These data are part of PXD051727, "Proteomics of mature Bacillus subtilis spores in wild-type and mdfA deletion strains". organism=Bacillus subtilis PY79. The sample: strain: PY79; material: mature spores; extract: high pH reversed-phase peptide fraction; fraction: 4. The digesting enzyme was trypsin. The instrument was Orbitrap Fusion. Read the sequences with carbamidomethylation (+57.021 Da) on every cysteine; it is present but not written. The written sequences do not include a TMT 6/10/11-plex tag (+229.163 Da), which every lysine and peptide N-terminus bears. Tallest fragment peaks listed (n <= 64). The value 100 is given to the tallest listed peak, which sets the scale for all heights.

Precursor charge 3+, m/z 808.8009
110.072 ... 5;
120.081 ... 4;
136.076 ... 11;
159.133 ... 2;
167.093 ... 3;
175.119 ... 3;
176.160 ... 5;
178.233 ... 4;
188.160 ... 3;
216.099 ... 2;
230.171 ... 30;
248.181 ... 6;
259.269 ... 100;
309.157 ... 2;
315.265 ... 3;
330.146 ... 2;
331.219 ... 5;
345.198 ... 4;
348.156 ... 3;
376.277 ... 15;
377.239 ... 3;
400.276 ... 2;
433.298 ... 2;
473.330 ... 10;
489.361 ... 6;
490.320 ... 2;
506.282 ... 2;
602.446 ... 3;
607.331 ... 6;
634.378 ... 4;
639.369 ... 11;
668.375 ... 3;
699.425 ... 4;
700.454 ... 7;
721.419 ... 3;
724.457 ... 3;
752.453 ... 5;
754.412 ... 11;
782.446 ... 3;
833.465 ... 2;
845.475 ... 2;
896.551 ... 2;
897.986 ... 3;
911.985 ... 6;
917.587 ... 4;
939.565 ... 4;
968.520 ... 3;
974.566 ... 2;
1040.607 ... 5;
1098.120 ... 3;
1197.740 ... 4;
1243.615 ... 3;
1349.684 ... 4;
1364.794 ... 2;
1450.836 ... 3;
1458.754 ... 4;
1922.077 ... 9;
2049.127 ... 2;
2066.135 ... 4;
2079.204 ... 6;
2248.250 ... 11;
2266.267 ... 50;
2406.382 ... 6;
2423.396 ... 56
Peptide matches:
1) DTGNKPVSLDSVELIK, carrying a sodium ion in place of a proton (+21.982 Da) at an undetermined site (40%)
Observed mass: 2423.381 Da
Fragment matches: 230.171 intact tag, 376.277 y1, 754.412 b10^2+, 911.985 b13^2+, 489.361 y2, 1040.607 y15^2+, 917.587 y6, 345.198 b1, 602.446 y3, 1450.836 y11, 968.520 b14^2+, 2049.127 b15, 974.566 b5